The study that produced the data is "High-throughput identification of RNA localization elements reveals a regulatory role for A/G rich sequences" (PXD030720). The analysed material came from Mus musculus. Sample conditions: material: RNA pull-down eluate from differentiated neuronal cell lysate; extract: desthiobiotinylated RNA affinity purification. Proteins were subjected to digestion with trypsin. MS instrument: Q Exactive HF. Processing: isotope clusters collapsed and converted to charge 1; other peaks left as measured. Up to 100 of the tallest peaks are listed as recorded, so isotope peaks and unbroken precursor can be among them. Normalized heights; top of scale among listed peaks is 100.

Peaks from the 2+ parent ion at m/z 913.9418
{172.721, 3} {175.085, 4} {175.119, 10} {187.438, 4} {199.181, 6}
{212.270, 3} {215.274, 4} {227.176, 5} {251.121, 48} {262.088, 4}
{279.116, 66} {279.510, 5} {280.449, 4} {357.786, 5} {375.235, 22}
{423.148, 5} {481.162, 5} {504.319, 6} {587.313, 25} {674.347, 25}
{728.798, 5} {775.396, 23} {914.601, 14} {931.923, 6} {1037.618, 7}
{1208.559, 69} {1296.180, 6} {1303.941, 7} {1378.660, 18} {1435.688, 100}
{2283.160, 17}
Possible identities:
* MFIGGLSW[Dioxidation]QTSPDSLR - 0.85
Modified residues: dioxidation on W8 | Monoisotopic mass: 1825.8669 Da | Backbone bonds with an ion: 9 of 15 | Precursor neutral mass: 1825.869 Da | Residues whose order the peaks leave open: M1-F2, G5-L6, S7-Q9, P12-D13, S14-L15
Annotation: 175.119 y_1; 251.121 a_2; 279.116 b_2; 375.235 y_3; 587.313 y_5; 674.347 y_6; 775.396 y_7; 1208.559 y_10; 1378.660 y_12; 1435.688 y_13